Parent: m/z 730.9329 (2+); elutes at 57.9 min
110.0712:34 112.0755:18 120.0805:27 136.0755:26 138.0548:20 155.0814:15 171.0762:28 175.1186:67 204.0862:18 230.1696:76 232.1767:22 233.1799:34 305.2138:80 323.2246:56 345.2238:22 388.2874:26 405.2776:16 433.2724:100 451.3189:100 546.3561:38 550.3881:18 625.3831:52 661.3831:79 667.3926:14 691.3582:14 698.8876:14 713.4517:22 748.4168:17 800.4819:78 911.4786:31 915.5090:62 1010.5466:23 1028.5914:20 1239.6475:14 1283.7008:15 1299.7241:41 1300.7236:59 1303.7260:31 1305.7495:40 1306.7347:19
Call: [TMTpro]-QIN[Deamidated]SYVK[TMTpro] (confidence 0.99)
Modifications: a TMTpro tag on the N-terminus, deamidation on N3 and a TMTpro tag on K7; Calculated monoisotopic mass: 1459.8532 Da; Precursor error: -1.3 ppm; Cleavages seen: 6 of 6; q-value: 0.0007; Measured neutral mass: 1459.851 Da
Fragment matches:
Y immonium	136.0755
cleaved tag	305.2138
a1	405.2776
b1	433.2724
y1	451.3189
b2	546.3561
y2	550.3881
b3	661.3831
y3	713.4517
b4	748.4168
y4	800.4819
b5	911.4786
y5	915.5090
b6	1010.5466
y6	1028.5914

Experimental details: Sample origin: Homo sapiens. Enzyme used for proteolysis: trypsin. Acquired on Orbitrap Exploris 480 with HCD.